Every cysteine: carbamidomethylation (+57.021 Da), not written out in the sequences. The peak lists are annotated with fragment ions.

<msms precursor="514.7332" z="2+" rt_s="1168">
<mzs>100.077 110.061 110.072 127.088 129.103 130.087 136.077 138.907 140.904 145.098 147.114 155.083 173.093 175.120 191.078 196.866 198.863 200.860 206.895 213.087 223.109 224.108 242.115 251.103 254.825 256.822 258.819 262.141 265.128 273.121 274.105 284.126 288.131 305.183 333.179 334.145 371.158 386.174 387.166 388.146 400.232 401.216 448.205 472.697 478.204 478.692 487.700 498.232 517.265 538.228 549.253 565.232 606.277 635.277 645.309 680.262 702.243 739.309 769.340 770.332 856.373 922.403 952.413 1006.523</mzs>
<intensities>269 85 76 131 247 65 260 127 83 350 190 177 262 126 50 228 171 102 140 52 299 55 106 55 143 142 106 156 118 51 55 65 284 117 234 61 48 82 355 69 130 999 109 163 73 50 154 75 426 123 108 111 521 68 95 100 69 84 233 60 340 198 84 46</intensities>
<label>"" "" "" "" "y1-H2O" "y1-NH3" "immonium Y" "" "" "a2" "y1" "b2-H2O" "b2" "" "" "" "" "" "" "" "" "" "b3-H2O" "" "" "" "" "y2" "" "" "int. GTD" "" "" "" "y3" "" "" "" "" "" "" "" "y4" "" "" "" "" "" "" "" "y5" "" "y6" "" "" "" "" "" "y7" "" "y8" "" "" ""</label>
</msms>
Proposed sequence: ATSYGTDADK
Posterior probability: 99%
Not ruled out: none close
PTMs: none | Molecular formula: C42H65N11O19 | Calculated monoisotopic mass: 1027.4458 Da | Intensity explained: 33% | Protein: Reticulon-like protein (CAALFM_C404800WA, A0A1D8PM53) | Residues: 269-278 | Taxon: Candida albicans | Order taken from the database: A1-T2

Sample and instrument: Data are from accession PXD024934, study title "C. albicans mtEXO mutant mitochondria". The biological material was derived from Candida albicans. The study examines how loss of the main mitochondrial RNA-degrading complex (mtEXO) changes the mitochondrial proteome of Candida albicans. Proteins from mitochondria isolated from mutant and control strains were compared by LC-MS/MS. Sample conditions: material: isolated mitochondria; extract: FASP trypsin digest. Protein digestion was performed with trypsin. Acquisition details: instrument LTQ Orbitrap Elite, fragmentation HCD.